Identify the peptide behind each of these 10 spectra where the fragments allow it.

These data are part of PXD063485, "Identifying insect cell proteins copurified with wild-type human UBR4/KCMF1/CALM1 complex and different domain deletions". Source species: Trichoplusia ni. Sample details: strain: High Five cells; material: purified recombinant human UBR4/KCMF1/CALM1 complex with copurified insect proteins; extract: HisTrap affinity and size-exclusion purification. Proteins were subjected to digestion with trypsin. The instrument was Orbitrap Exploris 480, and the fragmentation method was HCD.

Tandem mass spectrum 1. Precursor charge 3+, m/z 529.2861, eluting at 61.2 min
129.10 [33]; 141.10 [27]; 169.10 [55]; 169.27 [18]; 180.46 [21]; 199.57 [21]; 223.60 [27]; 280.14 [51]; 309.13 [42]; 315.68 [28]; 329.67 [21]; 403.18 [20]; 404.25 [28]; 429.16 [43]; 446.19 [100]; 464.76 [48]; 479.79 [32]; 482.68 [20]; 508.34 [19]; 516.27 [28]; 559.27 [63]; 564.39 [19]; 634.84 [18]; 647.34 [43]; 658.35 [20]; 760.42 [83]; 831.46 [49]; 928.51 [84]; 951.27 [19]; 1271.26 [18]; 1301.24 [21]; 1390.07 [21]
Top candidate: [Carbamyl]-HQHLVPALNEGSLK
Confidence: fairly confident
Not ruled out: -
Peak identities:
mz,ion
129.10,y(1)-18
141.10,internal PA-28
169.10,internal PA
223.60,b(3)^2+
280.14,b(4)^2+
309.13,b(2)
329.67,b(5)^2+
404.25,y(4)
429.16,b(3)-17
446.19,b(3)
464.76,y(9)^2+
516.27,y(5)-17
559.27,b(4)
647.34,y(6)
658.35,b(5)
760.42,y(7)
831.46,y(8)
928.51,y(9)

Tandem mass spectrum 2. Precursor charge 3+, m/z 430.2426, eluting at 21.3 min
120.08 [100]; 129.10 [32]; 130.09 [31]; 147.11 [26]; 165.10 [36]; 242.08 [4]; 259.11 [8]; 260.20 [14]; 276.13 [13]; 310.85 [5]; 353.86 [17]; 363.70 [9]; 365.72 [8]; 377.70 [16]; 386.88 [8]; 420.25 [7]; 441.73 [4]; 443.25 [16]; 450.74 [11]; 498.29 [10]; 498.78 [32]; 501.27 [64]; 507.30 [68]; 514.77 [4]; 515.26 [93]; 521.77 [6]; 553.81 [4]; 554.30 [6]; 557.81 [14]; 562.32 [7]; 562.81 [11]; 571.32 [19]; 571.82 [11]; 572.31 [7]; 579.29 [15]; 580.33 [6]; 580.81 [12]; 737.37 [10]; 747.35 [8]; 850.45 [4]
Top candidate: FQPRTRNEIK
Confidence: fairly confident
Not ruled out: -
Peak identities:
mz,ion
120.08,imm(F)
129.10,y(1)-18
130.09,y(1)-17
147.11,y(1)
259.11,b(2)-17
260.20,y(2)
276.13,b(2)
450.74,b(7)^2+
498.29,y(8)-18^2+
498.78,y(8)-17^2+
507.30,y(8)^2+
515.26,b(8)^2+
562.32,y(9)-18^2+
562.81,y(9)-17^2+
571.32,y(9)^2+

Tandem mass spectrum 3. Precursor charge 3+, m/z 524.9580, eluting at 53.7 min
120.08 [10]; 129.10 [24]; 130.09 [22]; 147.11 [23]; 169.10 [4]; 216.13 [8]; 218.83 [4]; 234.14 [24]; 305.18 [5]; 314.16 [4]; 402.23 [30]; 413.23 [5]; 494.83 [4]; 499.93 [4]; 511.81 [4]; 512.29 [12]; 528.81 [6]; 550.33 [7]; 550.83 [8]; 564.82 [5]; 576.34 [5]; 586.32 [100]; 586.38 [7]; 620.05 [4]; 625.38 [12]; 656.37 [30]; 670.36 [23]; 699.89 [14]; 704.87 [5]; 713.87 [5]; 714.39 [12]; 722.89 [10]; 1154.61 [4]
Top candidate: [Carbamyl]-GGRVVIFQRDPASK
Confidence: leaning
Not ruled out: -
Peak identities:
mz,ion
120.08,imm(F)
129.10,y(1)-18
130.09,y(1)-17
147.11,y(1)
169.10,internal PA
216.13,y(2)-18
234.14,y(2)
305.18,y(3)
314.16,b(3)
402.23,y(4)
413.23,b(4)
512.29,b(5)
528.81,b(9)^2+
586.32,b(10)^2+
625.38,b(6)
670.36,b(12)^2+
704.87,b(13)-18^2+
713.87,b(13)^2+
1154.61,b(10)-17

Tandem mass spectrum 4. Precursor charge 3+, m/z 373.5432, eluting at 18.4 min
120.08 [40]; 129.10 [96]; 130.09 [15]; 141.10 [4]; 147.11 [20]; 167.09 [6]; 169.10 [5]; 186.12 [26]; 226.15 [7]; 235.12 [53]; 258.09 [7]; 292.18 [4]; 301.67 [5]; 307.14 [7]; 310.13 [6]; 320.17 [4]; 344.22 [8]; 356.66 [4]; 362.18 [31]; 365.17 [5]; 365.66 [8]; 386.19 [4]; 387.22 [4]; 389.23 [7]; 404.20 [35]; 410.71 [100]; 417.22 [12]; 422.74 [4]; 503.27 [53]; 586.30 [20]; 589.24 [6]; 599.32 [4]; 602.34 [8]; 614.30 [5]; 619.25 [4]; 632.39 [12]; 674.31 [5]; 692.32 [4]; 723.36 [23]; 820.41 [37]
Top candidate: IGKPHT[Dehydrated]VPC[Carbamidomethyl]K
Confidence: leaning
Not ruled out: -
Peak identities:
mz,ion
129.10,y(1)-18
130.09,y(1)-17
141.10,b(3)-18^2+
147.11,y(1)
186.12,internal GK
226.15,internal KP
235.12,internal PH
258.09,internal PC[Carbamidomethyl]
307.14,y(2)
320.17,internal HT[Dehydrated]V
362.18,y(6)^2+
386.19,y(3)-18
404.20,y(3)
410.71,y(7)^2+
417.22,internal PHT[Dehydrated]V
503.27,y(4)
586.30,y(5)
674.31,internal PHT[Dehydrated]VPC[Carbamidomethyl]
723.36,y(6)
820.41,y(7)

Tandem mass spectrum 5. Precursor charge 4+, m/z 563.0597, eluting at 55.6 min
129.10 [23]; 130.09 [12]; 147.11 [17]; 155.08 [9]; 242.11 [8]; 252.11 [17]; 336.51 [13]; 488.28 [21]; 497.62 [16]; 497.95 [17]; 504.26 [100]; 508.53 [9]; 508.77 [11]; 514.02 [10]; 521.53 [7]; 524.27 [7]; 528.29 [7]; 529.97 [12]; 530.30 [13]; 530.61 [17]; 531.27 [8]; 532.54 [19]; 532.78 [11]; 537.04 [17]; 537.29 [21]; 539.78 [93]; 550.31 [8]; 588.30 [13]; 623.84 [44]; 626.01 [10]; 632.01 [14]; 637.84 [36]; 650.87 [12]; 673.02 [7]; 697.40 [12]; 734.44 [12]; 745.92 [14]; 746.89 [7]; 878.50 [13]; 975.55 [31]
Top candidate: RRGH[Carbamidomethyl]VTQDAPVPGSPLYTIK
Confidence: doubtful
Not ruled out: [Carbamidomethyl]-RRGHVTQDAPVPGSPLYTIK (doubtful)
The peaks do not settle the modification site.
Peak identities (first sequence):
mz,ion
129.10,y(1)-18
130.09,y(1)-17
147.11,y(1)
155.08,internal PG
242.11,internal PGS
252.11,internal GH[Carbamidomethyl]
336.51,b(8)^3+
488.28,y(9)^2+
504.26,b(8)^2+
539.78,b(9)^2+
588.30,b(10)^2+
637.84,b(11)^2+
734.44,y(6)
878.50,y(8)
975.55,y(9)

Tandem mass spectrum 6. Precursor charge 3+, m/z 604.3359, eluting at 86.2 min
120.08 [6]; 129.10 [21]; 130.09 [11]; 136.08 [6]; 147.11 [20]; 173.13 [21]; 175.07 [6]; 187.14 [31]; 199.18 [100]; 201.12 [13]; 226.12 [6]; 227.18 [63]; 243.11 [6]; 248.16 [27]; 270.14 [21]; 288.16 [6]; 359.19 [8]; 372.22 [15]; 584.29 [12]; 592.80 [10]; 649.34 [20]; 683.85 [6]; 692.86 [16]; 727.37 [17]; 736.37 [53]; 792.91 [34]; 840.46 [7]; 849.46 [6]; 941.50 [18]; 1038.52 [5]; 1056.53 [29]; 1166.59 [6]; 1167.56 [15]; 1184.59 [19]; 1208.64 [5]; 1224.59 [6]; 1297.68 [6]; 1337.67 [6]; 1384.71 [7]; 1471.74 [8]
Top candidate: ILISSLQDTLH[Carbamidomethyl]GVETK
Confidence: leaning
Not ruled out: -
Peak identities:
mz,ion
129.10,y(1)-18
130.09,y(1)-17
147.11,y(1)
173.13,internal IS-28
175.07,internal SS
199.18,a(2)
201.12,internal IS
227.18,b(2)
248.16,y(2)
270.14,internal ISS-18
288.16,internal ISS
359.19,y(3)-18
584.29,y(10)-17^2+
592.80,y(10)^2+
649.34,y(11)^2+
683.85,y(12)-18^2+
692.86,y(12)^2+
727.37,y(6)
736.37,y(13)^2+
792.91,y(14)^2+
840.46,y(7)
849.46,y(15)^2+
941.50,y(8)
1038.52,y(9)-18
1056.53,y(9)
1166.59,y(10)-18
1167.56,y(10)-17
1184.59,y(10)
1297.68,y(11)
1384.71,y(12)
1471.74,y(13)

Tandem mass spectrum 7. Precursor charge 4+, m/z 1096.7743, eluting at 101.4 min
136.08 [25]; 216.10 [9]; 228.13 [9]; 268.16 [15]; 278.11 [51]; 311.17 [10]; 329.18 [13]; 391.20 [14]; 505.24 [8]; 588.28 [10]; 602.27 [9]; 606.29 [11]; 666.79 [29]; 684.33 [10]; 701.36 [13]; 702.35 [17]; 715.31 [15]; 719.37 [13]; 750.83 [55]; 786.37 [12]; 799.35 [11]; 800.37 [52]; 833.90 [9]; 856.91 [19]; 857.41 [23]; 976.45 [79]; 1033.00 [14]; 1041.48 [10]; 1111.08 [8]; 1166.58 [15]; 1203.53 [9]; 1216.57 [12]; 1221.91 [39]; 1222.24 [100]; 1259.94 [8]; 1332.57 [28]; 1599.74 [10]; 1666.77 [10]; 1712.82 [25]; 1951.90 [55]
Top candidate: YNLNTLPPGVQDDHDLEEPAVIPGMGPEDKVEIFSSDTDK at M+2
Confidence: fairly confident
Not ruled out: -
Peak identities:
mz,ion
136.08,imm(Y)
216.10,internal NT
228.13,internal NL
268.16,internal PAV
278.11,b(2)
311.17,internal LNT-18
329.18,internal LNT
391.20,b(3)
505.24,b(4)
588.28,b(5)-18
606.29,b(5)
701.36,b(6)-18
702.35,b(6)-17
719.37,b(6)
799.35,y(7)
833.90,y(15)^2+
976.45,y(18)^2+
1033.00,y(19)^2+
1041.48,y(9)
1166.58,y(22)^2+
1221.91,y(34)^3+
1222.24,y(34)^3+ M+1
1666.77,y(15)
1951.90,y(18)

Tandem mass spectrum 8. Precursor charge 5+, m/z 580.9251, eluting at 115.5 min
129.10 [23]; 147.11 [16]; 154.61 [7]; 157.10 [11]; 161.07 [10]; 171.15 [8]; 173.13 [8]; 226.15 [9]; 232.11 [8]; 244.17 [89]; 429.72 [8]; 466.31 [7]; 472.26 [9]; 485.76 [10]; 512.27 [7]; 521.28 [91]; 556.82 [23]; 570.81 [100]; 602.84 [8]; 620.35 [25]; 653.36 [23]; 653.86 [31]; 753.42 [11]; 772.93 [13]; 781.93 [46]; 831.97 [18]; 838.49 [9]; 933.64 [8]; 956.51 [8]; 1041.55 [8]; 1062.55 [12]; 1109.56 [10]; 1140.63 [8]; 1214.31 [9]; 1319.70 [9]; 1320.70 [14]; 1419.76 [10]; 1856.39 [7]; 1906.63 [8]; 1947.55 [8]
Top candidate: [Carbamidomethyl]-KPTREGMIAVVVGSITNDVRLYTVPK
Confidence: doubtful
Not ruled out: KPTRE[Carbamidomethyl]GMIAVVVGSITNDVRLYTVPK (doubtful); KPTREGM[Carbamidomethyl]IAVVVGSITNDVRLYTVPK (doubtful)
The peaks do not settle the modification site.
Peak identities (first sequence):
mz,ion
129.10,y(1)-18
147.11,y(1)
157.10,internal VG
226.15,y(2)-18
244.17,y(2)
485.76,b(8)^2+
512.27,b(9)-18^2+
521.28,b(9)^2+
570.81,b(10)^2+
602.84,y(10)^2+
620.35,b(11)^2+
653.36,y(11)^2+
653.86,y(11)^2+ M+1
753.42,y(13)^2+
772.93,y(14)-18^2+
781.93,y(14)^2+
1041.55,b(9)
1140.63,b(10)

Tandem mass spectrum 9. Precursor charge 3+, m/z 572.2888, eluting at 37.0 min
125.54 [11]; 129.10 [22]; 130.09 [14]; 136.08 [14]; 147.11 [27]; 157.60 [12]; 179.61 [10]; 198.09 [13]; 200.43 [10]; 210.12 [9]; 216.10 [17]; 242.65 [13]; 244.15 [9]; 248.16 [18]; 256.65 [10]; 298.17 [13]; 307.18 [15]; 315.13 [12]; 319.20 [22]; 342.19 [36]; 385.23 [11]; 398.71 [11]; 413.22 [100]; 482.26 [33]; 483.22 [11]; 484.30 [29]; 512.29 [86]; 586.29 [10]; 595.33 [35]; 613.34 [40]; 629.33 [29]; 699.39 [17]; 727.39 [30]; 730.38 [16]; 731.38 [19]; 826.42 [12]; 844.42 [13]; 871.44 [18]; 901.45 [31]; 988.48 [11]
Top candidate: [Carbamidomethyl]-RQAVTNSGNTFYATK
Confidence: leaning
Not ruled out: -
Peak identities:
mz,ion
129.10,y(1)-18
130.09,y(1)-17
136.08,imm(Y)
147.11,y(1)
198.09,internal TN-18
216.10,internal TN
248.16,y(2)
256.65,b(4)^2+
298.17,b(5)-18^2+
307.18,b(5)^2+
319.20,y(3)
342.19,b(2)
385.23,a(3)
398.71,b(7)-18^2+
413.22,b(3)
482.26,y(4)
483.22,internal TFYA
484.30,a(4)
512.29,b(4)
595.33,b(5)-18
613.34,b(5)
629.33,y(5)
699.39,a(6)
727.39,b(6)
730.38,y(6)
826.42,y(7)-18
844.42,y(7)
871.44,b(8)
901.45,y(8)
988.48,y(9)

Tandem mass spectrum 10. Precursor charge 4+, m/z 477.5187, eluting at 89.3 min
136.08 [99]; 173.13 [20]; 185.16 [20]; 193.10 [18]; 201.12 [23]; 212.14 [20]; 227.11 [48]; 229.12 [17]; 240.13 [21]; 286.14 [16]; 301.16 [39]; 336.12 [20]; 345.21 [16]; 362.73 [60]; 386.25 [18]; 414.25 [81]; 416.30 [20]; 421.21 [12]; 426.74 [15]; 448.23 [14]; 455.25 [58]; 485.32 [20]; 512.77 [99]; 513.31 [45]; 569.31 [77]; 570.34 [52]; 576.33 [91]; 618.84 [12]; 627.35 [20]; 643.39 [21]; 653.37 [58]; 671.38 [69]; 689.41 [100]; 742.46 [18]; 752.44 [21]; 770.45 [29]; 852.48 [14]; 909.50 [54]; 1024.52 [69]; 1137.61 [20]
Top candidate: not identified